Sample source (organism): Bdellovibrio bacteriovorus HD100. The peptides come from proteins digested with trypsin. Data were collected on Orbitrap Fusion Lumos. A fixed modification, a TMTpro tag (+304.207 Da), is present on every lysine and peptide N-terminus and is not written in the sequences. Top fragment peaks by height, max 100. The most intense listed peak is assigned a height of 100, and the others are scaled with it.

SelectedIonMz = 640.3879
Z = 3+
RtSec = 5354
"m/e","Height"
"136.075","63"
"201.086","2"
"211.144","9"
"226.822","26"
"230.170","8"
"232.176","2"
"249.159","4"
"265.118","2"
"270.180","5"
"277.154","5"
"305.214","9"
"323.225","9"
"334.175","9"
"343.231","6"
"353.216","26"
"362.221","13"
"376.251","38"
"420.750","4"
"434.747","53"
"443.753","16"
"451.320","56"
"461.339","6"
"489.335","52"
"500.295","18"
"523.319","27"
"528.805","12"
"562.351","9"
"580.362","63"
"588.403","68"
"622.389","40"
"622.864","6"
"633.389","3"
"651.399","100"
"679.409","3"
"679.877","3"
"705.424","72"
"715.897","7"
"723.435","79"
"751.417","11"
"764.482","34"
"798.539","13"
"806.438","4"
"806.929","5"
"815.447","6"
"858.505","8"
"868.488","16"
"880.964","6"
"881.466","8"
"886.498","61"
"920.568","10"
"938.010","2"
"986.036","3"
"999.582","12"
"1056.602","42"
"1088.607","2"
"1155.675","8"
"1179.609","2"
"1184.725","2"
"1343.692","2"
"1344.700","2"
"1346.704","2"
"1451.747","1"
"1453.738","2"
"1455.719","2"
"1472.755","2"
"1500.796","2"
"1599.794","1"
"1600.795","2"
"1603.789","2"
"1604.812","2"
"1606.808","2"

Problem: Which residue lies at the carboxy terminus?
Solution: Lysine (K).

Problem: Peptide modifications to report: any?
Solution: None to report.

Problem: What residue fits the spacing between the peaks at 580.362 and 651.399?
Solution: That is a gap of 71.037, so it matches alanine (A) (residue mass 71.037).

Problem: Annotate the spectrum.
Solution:
y(1): 451.320
y(2): 580.362
y(3): 651.399
y(4): 764.482
y(6): 920.568
b(1): 376.251
b(2): 523.319
b(3): 622.389
b(4): 723.435
b(5): 886.498
b(6): 999.582
b(7): 1056.602
b(8): 1155.675
y(2)-H2O: 562.351
y(3)-H2O: 633.389
b(4)-H2O: 705.424
b(5)-H2O: 868.488
a(5): 858.505
AE internal: 201.086
YL-CO internal: 249.159
TY internal: 265.118
LGV internal: 270.180
YL internal: 277.154
YLG internal: 334.175
immonium Y: 136.075
cleaved tag: 305.214

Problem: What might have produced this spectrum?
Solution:
1) AFVTYLGVIAEK (prob. 99%)